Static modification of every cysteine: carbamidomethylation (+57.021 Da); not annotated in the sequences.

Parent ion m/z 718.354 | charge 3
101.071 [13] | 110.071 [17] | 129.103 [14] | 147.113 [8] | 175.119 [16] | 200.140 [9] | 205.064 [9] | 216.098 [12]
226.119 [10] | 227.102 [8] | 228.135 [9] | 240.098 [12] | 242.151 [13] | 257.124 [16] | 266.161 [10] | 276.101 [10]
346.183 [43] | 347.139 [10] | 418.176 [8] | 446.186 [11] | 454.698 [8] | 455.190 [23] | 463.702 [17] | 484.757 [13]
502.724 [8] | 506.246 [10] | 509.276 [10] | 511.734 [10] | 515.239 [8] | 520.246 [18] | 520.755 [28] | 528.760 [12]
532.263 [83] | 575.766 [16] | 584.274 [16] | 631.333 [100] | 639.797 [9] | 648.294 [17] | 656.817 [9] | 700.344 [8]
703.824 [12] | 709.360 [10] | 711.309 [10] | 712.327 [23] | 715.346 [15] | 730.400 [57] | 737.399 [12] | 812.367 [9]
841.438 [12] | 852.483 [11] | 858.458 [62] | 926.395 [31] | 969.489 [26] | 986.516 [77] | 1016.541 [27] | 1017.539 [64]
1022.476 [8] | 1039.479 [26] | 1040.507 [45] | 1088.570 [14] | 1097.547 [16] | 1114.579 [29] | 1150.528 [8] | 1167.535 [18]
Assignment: HKSDNETNLQQQVVWGNR - 99%
Molecular formula: C90H141N31O31 | Calculated mass: 2152.0410 Da
Ion assignments: imm Q 101.071, imm H 110.071, y1 175.119, NL-CO internal 200.140, TN internal 216.098, NL internal 228.135, LQ internal 242.151, QQ internal 257.124, b2 266.161, y3 346.183, b8-H2O++ 454.698, b8-NH3++ 455.190, b8++ 463.702, b9-NH3++ 511.734, y4-NH3 515.239, b9++ 520.246, y4 532.263, b10-NH3++ 575.766, b10++ 584.274, y5 631.333, b11-NH3++ 639.797, b11++ 648.294, b12-NH3++ 703.824, b6 711.309, b12++ 712.327, y6 730.400, y7-NH3 841.438, y7 858.458, b8 926.395, y8-NH3 969.489, y8 986.516, b9 1039.479, y9-NH3 1097.547, y9 1114.579, b10-NH3 1150.528, b10 1167.535

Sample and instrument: Conditions of this sample: run type: standard. Fragmentation | HCD. Source: synthetic peptides.